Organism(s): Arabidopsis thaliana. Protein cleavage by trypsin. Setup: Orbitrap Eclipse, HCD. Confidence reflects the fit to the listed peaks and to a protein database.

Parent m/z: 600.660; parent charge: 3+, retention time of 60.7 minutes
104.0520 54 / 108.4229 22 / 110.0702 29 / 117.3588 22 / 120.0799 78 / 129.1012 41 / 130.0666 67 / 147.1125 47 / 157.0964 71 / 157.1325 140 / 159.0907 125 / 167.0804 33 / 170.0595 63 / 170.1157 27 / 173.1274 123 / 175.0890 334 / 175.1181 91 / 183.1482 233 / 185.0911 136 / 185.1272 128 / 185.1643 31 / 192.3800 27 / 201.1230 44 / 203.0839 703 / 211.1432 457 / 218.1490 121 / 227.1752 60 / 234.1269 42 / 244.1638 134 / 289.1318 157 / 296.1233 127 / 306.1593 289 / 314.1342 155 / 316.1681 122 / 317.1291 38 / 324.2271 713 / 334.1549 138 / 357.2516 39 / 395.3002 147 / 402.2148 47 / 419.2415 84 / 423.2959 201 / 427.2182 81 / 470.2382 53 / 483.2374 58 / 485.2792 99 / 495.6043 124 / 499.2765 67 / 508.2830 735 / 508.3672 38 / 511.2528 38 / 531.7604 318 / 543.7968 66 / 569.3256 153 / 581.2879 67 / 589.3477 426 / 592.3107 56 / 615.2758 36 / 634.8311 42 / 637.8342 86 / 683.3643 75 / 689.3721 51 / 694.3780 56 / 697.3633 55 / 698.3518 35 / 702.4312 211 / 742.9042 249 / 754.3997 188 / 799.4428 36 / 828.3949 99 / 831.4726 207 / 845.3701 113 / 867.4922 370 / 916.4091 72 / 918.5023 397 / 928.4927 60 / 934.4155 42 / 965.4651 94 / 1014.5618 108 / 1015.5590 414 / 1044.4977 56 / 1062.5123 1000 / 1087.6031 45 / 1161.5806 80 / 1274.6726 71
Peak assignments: 147.1125 y1, 218.1490 y2, 470.2382 y4, 697.3633 y6, 828.3949 y7, 965.4651 y8, 483.2374 y8²⁺, 1062.5123 y9, 531.7604 y9²⁺, 1161.5806 y10, 581.2879 y10²⁺, 1274.6726 y11, 637.8342 y11²⁺, 694.3780 y12²⁺, 742.9042 y13²⁺, 495.6043 y13³⁺, 799.4428 y14²⁺, 203.0839 b2, 316.1681 b3, 129.1012 y1-H2O, 201.1230 y2-NH3, 1044.4977 y9-H2O, 175.0890 a2, 324.2271 int(IPL), 423.2959 int(PLLV), 104.0520 immonium M, 110.0702 immonium H
Proposed sequence: MAIPLLVPHMNLHDAK
Est. probability: 0.99
Mods: none
Monoisotopic mass: 1798.9586 Da
Share of listed intensity explained: 39%
Bond coverage: 12 of 15
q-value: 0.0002
Observed mass: 1798.958 Da
Order not shown by the fragments: M1-A2, N11-L12, H13-D14
Another precursor seems to contribute: IAPSELGILMR (2+), giving 175.1181 y1, 185.1272 b2, 306.1593 y2, 419.2415 y3, 589.3477 y5, 702.4312 y6, 831.4726 y7, 918.5023 y8, 1015.5590 y9